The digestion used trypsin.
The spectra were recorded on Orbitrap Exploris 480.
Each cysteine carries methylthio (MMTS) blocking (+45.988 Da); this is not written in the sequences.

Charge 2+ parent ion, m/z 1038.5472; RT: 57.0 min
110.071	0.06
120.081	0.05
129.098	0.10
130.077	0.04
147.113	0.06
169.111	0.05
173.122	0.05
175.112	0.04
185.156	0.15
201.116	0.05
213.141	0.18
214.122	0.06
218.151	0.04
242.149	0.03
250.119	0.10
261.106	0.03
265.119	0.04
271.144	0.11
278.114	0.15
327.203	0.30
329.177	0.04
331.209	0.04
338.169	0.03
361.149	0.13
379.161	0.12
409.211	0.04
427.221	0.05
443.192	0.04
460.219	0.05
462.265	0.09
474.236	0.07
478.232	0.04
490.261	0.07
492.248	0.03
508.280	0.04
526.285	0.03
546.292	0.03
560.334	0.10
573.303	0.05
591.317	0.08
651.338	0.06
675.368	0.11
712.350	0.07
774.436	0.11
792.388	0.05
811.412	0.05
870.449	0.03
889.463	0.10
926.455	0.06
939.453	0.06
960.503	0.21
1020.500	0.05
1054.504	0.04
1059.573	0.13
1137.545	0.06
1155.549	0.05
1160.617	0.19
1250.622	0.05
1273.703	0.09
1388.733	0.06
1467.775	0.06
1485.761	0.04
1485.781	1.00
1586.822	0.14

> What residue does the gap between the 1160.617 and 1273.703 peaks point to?
Subtraction gives 113.086, which matches the residue mass of leucine or isoleucine (L/I) (113.084).

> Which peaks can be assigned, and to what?
y1 +K: 147.11
y2 +A: 218.15
y6: 675.37
y7 +V: 774.44
y8 +D: 889.46
y9 +A: 960.50
y10 +V: 1059.57
y11 +T: 1160.62
y12 +L: 1273.70
y13 +D: 1388.73
y14 +P: 1485.78
y15 +T: 1586.82
b3 +IVN: 327.20
b4 +Y: 490.26
b5 +T: 591.32
y14-H2O: 1467.78
b5-H2O: 573.30
int NY-CO: 250.12
int YT: 265.12
int NY: 278.11
int NYT-H2O: 361.15
int NYT: 379.16
int TPDL: 427.22
int VNYT: 478.23
int PDLTV: 526.29

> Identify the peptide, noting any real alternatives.
1. IVNYTPDLTVADVDQTIAK (confidence 99%)